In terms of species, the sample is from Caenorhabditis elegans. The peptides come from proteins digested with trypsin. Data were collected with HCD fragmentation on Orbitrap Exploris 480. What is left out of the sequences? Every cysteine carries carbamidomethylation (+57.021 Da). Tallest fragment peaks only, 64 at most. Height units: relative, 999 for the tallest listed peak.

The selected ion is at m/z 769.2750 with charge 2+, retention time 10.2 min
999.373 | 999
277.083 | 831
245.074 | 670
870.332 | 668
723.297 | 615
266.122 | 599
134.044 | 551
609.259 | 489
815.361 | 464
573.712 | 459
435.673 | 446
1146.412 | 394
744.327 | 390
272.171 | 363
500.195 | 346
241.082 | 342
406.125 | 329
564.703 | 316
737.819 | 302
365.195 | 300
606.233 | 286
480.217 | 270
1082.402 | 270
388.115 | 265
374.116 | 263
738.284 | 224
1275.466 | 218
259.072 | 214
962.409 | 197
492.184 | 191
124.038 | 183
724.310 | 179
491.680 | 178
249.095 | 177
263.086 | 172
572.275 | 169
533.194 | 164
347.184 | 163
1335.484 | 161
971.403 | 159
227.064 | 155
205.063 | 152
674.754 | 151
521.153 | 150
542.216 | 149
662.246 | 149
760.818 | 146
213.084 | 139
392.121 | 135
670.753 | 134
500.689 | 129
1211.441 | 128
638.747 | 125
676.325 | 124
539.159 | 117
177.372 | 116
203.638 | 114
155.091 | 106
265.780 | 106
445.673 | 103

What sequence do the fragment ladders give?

Precursor at m/z 769.2750 and 2+, hence neutral mass 1536.535 Da.

y fragments, read from the C-terminus, starting with one water and one proton (19.018):
y1 134.044: +115.026 = D
y2 263.086: +129.042 = E
y3 392.121: +129.035 = E
y4 539.159: +147.038 = M(+15.99)
Last y -> MH+ (whole peptide): 998.38 = residues left unassigned

For the b series, read from the N-terminus and start from a proton (1.007):
b2 266.122: +265.115 = a gap that may be H + Q (this step gives no order)
b3 365.195: +99.073 = V
b4 480.217: +115.022 = D
b5 609.259: +129.042 = E
b6 723.297: +114.038 = N
b7 870.332: +147.035 = M(+15.99)
b8 999.373: +129.041 = E
b9 1146.412: +147.039 = M(+15.99)
b10 1275.466: +129.054 = E
Whole peptide (MH+, less water) minus the last b ion: 244.07 = a gap that may be D + E (this step gives no order)

That gives {265.115}VDENM[+15.9949]EM[+15.9949]EED; these steps do not settle the rest.

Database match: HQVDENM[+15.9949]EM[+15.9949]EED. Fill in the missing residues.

HQ weighs 265.117, for the gap of 265.115.
Its calculated mass is 1536.534 Da, and the precursor gives 1536.535.

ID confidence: firm, 99%
Peaks accounted for:
- y1, 134.044
- y2, 263.086
- y3, 392.121
- y4, 539.159
- b2, 266.122
- b3, 365.195
- b4, 480.217
- b5, 609.259
- b6, 723.297
- b7, 870.332
- b7^2+, 435.673
- b8, 999.373
- b8^2+, 500.195
- b9, 1146.412
- b9^2+, 573.712
- b10, 1275.466
- y2-H2O, 245.074
- y3-H2O, 374.116
- y4-H2O, 521.153
- b2-NH3, 249.095
- b3-H2O, 347.184
- b8-NH3^2+, 491.680
- b9-H2O^2+, 564.703
- M[+15.9949]E-H2O internal, 259.072
- M[+15.9949]E internal, 277.083
- EM[+15.9949]E-H2O internal, 388.115
- EM[+15.9949]E internal, 406.125
- b8-NH3^2+ isotope, 492.184